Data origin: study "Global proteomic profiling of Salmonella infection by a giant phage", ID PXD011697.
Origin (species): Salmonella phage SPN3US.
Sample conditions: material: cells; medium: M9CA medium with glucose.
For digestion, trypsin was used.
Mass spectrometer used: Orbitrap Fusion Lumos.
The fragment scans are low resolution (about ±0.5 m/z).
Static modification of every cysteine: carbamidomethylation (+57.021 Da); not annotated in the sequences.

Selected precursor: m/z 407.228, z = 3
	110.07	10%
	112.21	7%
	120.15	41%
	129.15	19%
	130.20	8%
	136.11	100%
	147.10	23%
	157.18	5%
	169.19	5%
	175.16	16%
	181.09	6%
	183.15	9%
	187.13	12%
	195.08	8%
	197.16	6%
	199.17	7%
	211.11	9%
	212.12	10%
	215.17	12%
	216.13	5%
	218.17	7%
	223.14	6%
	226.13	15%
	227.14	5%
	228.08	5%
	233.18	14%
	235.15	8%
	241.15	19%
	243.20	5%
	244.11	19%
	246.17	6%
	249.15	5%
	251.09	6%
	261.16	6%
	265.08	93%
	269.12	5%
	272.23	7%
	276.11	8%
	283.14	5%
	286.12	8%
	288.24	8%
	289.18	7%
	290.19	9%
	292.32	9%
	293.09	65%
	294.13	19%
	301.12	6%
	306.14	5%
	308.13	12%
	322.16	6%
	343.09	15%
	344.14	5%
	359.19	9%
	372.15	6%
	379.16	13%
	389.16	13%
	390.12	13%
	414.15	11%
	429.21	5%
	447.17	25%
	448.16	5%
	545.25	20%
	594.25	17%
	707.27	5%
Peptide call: GAVDVALFGTAAK [0.99]
Mods: none | Monoisotopic mass: 1218.6608 Da | Matched intensity: 20% | Bond coverage: 6 of 12 | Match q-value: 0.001 | Taxon: Salmonella phage
Fragment ions: 147.10 is y1, 218.17 is y2, 447.17 is y5, 594.25 is y6, 707.27 is y7, 343.09 is b4, 372.15 is y4-H2O, 429.21 is y5-H2O, 414.15 is a5, 390.12 is y4 or y8(2+), 120.15 is Imm-F, 448.16 is y5 isotope